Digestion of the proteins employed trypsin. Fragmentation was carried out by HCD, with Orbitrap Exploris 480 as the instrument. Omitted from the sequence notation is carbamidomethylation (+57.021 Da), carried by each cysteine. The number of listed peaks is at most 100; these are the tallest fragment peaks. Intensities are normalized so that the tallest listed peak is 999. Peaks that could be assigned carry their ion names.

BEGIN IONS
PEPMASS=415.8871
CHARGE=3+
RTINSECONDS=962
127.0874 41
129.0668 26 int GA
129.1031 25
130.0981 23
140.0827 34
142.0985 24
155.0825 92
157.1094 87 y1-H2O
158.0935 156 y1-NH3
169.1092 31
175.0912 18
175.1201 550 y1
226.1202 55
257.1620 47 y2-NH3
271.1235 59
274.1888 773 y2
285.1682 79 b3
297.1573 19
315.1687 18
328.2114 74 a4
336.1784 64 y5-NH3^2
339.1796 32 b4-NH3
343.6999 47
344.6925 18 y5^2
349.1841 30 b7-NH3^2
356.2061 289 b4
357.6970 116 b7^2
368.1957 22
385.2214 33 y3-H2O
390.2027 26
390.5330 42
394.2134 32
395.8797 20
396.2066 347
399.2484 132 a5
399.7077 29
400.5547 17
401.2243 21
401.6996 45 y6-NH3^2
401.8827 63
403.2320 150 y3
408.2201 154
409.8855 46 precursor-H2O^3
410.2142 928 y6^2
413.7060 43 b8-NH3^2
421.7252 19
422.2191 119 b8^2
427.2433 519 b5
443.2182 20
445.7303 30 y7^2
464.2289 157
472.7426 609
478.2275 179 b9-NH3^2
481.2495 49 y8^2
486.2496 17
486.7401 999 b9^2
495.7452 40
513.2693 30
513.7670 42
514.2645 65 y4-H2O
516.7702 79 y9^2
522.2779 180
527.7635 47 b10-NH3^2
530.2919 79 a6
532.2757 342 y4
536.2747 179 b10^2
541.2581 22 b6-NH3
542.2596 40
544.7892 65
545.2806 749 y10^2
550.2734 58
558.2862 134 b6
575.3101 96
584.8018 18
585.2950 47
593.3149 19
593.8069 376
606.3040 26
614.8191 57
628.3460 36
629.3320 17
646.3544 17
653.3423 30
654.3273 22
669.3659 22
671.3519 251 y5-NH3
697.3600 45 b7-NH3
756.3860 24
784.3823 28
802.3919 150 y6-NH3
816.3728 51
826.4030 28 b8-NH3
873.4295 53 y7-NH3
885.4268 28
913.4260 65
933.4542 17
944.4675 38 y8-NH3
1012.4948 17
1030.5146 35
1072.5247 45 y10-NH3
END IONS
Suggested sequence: RGAAAMREEVR [99%]
Formula: C49H88N20O16S
Measured neutral mass: 1244.639 Da
Residues whose order the peaks leave open: none